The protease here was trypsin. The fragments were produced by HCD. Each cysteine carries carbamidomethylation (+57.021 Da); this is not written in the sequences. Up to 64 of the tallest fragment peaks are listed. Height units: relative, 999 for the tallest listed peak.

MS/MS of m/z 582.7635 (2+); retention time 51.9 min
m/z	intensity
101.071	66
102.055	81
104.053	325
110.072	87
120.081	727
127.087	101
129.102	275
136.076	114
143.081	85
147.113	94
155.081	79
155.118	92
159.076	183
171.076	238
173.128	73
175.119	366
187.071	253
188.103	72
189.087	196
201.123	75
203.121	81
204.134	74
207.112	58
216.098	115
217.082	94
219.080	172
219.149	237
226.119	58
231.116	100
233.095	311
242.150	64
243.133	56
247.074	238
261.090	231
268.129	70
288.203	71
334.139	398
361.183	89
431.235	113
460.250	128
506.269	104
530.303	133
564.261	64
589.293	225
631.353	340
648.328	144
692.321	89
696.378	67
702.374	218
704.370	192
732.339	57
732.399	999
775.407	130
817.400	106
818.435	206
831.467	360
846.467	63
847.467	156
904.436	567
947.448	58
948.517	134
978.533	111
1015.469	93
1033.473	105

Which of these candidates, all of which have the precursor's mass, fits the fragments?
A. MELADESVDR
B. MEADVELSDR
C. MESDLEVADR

Answer C: MESDLEVADR. The number of matched b and y ions is 4 for A, 4 for B and 9 for C.

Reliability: 99%
Ions assigned: 102.055: imm E | 104.053: imm M | 175.119: y1 | 233.095: a2 | 261.090: b2 | 361.183: y3 | 460.250: y4 | 589.293: y5 | 702.374: y6 | 817.400: y7 | 904.436: y8 | 1015.469: y9-H2O | 1033.473: y9